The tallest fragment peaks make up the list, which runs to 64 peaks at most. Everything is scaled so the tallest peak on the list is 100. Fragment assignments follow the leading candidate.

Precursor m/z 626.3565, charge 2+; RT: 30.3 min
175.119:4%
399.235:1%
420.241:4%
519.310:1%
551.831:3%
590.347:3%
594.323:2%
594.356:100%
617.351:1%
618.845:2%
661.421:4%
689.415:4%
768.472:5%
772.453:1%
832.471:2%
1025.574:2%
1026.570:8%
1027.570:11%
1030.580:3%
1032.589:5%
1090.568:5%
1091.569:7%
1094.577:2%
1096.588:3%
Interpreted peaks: y1 = 175.12, y7 = 832.47, b1 = 420.24, b2 = 519.31, b3 = 590.35, b4 = 689.42, y3-NH3 = 399.24, y7-CH4SO = 768.47, b5-CH4SO = 772.45, a4 = 661.42, parent-CH4SO^2 = 594.36, parent-H2O^2 = 617.35
Best candidate: [TMTpro]-DVAVM[Oxidation]QLR
Chance of being right: 90%
Alternatives: n/a
PTMs: a TMTpro tag on the N-terminus and oxidation on M5
Theoretical neutral mass: 1250.6977 Da
Precursor mass error: +0.6 ppm
Intensity explained: 72%
Protein's organism: Mus musculus
Stretches of unproven order: M5-L7

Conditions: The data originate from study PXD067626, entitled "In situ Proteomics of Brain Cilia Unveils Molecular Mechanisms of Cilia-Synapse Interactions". Organism of origin: Mus musculus. Conditions of this sample: extract: streptavidin-enriched biotinylated proteins; fraction: fraction 4. Peptides were produced with trypsin as the protease. The peptide ions were fragmented by HCD.